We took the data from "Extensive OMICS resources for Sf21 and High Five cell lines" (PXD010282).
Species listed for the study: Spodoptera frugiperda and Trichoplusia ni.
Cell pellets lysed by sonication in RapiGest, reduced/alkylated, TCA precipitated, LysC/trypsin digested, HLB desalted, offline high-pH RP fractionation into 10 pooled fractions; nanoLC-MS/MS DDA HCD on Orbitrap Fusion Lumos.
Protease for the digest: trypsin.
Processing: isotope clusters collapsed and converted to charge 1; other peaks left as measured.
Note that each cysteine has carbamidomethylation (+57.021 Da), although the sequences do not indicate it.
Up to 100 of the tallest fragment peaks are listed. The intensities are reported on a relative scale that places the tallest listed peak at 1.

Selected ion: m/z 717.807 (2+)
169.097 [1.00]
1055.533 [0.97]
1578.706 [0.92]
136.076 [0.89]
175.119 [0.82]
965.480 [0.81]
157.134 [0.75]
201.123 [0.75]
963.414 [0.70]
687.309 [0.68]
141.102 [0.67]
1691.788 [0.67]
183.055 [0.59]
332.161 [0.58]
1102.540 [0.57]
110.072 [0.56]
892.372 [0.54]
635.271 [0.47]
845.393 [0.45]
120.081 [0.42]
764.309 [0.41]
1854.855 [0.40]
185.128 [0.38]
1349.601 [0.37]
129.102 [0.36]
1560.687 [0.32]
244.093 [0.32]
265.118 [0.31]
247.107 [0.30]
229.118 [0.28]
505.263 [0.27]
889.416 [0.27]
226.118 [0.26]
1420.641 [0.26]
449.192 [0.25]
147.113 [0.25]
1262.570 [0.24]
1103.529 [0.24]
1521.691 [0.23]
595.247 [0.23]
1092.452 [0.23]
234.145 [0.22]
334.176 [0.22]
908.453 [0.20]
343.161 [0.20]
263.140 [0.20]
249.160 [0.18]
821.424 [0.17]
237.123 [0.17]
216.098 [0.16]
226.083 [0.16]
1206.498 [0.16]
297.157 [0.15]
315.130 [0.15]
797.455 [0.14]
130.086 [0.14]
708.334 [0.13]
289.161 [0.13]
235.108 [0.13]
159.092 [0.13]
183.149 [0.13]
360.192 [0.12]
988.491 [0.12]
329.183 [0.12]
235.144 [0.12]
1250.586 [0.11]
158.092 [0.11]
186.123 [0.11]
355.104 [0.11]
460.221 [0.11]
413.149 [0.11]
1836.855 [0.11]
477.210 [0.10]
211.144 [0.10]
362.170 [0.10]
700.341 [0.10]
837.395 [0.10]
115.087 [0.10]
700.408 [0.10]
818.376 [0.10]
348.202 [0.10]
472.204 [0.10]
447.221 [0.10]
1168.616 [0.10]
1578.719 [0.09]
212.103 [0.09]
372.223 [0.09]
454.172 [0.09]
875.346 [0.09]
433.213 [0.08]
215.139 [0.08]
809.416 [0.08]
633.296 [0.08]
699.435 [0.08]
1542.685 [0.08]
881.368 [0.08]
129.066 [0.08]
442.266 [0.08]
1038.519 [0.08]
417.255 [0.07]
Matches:
  DLNEAQEWCNR - near certain, 99%
Elemental formula: C58H87N19O22S
Bonds covered: 9 of 10
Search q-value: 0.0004
Observed mass: 1433.599 Da
Stretches of unproven order: D1-L2
Assigned peaks: 175.119 y1, 201.123 a2, 963.414 y7, 892.372 y6, 635.271 y4, 764.309 y5, 229.118 b2, 449.192 y3, 1092.452 y8, 343.161 b3, 1206.498 y9, 315.130 internal NEA, 289.161 y2, 159.092 imm(W), 158.092 y1-NH3, 472.204 b4, 875.346 y6-NH3